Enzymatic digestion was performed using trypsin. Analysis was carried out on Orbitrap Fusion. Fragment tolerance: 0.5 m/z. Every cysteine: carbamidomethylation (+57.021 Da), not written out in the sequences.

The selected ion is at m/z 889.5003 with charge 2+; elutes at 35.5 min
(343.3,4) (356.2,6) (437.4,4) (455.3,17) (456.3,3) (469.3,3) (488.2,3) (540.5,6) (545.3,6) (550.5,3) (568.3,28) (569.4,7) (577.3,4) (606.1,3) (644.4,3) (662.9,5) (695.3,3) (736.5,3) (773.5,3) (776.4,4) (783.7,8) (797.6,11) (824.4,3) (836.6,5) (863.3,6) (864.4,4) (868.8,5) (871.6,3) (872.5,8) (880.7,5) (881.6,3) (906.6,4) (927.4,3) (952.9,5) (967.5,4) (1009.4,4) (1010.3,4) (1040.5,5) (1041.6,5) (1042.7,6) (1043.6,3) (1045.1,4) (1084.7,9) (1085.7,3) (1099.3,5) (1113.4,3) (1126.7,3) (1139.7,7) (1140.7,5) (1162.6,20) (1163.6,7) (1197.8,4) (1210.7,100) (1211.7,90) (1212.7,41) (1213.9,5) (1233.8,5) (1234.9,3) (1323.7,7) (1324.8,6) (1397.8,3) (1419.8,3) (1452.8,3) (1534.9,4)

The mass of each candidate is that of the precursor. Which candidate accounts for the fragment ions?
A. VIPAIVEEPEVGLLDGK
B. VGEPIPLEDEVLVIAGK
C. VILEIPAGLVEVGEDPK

C fits best.

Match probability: 0.99
Explained peaks: b4-18 at 437.4; b4 at 455.3; b4 13C at 456.3; y4 at 488.2; a5 at 540.5; y5 at 545.3; b5-18 at 550.5; b5 at 568.3; b5 13C at 569.4; y6 at 644.4; b7 at 736.5; y7 at 773.5; y15^2+ at 783.7; y8 at 872.5; b9 at 906.6; y9-18 at 967.5; y10 at 1042.7; y10 13C at 1043.6; y12 at 1210.7; y12 13C at 1211.7; b12 at 1233.8; b12 13C at 1234.9; y13 at 1323.7; y13 13C at 1324.8; b14 at 1419.8; y14 at 1452.8; b15 at 1534.9